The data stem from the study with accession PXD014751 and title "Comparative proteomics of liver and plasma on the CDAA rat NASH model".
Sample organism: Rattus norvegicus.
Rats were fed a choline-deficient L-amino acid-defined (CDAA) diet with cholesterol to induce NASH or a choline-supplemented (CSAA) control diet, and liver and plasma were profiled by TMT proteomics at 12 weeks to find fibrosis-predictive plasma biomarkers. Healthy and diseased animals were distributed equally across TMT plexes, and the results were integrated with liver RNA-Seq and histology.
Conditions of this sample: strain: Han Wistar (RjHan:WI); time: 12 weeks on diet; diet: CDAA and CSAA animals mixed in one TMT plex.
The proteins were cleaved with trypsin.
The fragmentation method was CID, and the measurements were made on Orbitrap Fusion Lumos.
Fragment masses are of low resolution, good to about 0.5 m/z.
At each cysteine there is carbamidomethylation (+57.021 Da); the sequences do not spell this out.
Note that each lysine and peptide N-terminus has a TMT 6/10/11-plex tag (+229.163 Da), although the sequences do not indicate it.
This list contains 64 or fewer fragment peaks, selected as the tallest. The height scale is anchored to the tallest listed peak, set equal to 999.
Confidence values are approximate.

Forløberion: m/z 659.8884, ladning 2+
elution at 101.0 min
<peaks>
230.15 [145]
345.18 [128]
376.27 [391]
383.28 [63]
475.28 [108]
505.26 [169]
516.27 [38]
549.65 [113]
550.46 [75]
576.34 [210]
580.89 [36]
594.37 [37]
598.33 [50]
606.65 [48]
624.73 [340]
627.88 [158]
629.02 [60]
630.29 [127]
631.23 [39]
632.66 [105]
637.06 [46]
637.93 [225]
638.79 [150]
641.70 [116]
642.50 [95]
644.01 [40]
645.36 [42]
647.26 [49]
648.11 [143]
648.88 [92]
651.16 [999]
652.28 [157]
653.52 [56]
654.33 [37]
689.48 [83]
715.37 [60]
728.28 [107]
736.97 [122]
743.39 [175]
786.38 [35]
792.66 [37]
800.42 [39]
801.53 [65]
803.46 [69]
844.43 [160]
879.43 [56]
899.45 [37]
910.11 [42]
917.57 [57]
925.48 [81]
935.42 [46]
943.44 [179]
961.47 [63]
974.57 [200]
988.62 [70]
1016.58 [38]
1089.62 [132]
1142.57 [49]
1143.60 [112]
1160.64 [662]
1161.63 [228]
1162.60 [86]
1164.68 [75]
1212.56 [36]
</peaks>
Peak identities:
ion	m/z
precursor-H2O++	651.16
y1	376.27
y3	576.34
y7	974.57
b7	943.44
b5	743.39
b6	844.43
b1	345.18
b4	630.29
y2	475.28
y4	689.48
b7-H2O	925.48
y5	803.46
a5	715.37
y6	917.57
b4 M+1	631.23
b3	516.27
y6-H2O	899.45
y5-NH3	786.38
Best hit: DGNNLTVK, probability 99%
Modified residues: only the fixed ones
Calculated monoisotopic mass: 1317.7658 Da
Matched intensity: 40%
Backbone bonds with an ion: 7 of 7
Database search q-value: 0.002
Protein match: Fatty acid-binding protein 5 (Fabp5, P55053)
Protein positions: 48-55
Precursor neutral mass: 1317.762 Da
Residues whose order the peaks leave open: none